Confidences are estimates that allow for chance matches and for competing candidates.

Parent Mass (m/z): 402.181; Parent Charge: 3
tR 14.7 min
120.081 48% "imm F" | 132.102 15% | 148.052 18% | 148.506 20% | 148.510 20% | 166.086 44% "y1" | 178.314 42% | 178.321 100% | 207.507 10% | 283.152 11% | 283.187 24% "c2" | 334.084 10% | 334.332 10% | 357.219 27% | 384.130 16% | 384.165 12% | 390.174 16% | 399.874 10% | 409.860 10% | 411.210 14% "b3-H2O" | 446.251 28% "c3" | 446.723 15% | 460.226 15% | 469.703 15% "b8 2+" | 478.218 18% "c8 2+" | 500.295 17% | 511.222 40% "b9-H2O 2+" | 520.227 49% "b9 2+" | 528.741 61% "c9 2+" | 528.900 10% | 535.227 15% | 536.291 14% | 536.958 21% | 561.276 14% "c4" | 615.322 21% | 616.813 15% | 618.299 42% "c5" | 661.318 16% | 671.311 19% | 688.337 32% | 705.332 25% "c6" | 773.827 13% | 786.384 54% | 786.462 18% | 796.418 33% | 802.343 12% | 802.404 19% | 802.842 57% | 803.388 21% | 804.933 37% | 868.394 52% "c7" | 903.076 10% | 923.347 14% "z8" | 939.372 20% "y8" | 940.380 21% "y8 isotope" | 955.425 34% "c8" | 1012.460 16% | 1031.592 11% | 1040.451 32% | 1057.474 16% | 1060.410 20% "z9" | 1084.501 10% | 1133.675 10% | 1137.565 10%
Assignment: KHYDGSYSTF (prob. 99%)
Calculated monoisotopic mass: 1203.5197 Da; Matched intensity: 38%; Precursor neutral mass: 1203.521 Da

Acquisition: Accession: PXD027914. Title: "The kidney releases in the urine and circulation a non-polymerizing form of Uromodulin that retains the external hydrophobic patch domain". Sample: Homo sapiens. Experimental condition: method: Orbitrap Fusion Lumos, chymotrypsin digest, EThcD. Peptides were generated by digestion with chymotrypsin. Dissociation method: EThcD.